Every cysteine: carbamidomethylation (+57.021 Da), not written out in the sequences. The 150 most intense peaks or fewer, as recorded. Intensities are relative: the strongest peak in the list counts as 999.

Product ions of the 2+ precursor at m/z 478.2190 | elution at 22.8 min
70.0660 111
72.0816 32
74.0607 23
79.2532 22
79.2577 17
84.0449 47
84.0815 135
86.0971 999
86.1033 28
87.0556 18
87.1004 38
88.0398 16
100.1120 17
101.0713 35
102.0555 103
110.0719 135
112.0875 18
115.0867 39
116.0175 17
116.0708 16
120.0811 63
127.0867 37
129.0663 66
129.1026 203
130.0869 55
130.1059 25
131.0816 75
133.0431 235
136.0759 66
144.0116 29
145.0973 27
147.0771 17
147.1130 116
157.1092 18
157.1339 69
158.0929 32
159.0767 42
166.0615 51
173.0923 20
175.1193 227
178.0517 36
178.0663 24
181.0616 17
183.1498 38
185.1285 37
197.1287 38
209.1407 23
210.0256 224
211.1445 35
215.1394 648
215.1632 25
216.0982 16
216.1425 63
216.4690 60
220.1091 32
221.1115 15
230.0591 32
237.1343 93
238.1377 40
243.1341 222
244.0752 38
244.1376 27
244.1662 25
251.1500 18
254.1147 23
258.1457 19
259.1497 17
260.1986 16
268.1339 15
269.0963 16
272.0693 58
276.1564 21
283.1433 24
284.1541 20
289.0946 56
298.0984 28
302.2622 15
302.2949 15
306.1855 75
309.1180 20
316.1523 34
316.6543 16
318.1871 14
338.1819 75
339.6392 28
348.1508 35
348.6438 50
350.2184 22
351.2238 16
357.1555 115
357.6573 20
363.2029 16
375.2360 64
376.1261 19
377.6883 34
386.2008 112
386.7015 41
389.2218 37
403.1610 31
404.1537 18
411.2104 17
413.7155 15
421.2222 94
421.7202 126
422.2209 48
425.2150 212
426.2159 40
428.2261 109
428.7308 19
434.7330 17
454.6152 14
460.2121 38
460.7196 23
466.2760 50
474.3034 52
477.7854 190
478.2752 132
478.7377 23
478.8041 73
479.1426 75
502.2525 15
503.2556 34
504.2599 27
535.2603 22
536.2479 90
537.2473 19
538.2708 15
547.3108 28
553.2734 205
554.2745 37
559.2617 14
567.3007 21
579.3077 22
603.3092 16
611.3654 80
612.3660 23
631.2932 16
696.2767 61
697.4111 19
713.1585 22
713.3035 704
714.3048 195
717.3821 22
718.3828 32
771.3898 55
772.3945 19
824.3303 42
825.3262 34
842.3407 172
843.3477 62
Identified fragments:
mz,ion
175.1193,y1 +R
338.1819,y2 +Y
425.2150,y3 +S
553.2734,y4 +Q
713.3035,y5 +C
357.1555,y5 2+
842.3407,y6 +E
243.1341,b2 +LE
403.1610,b3 +C
157.1092,y1-H2O
158.0929,y1-NH3
535.2603,y4-H2O
536.2479,y4-NH3
268.1339,y4-H2O 2+
696.2767,y5-NH3
348.1508,y5-H2O 2+
348.6438,y5-NH3 2+
824.3303,y6-H2O
215.1394,a2
216.0982,internal-QS
289.0946,internal-CQ
376.1261,internal-CQS
84.0449,immonium E-H2O
86.0971,immonium L/I
101.0713,immonium Q
102.0555,immonium E
112.0875,immonium R-NH3
133.0431,immonium C(cam)
136.0759,immonium Y
87.1004,immonium L/I 13C
216.1425,a2 13C
244.1376,b2 13C
357.6573,y5 2+ 13C
426.2159,y3 13C
537.2473,y4-NH3 13C
554.2745,y4 13C
714.3048,y5 13C
825.3262,y6-H2O 13C
843.3477,y6 13C
Call: LECQSYR (very strong, 99%)
Precursor error: +0.6 ppm
Explained intensity: 52%
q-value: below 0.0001
Precursor neutral mass: 954.423 Da
Order taken from the database: none

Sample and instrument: organism=Ectocarpus siliculosus. Sample details: strain: Ec32; material: histones from isolated nuclei; extract: acid-extracted histones, SDS-PAGE gel band, protease digest. Protease used: trypsin. Instrument and fragmentation method: Q Exactive HF-X, HCD.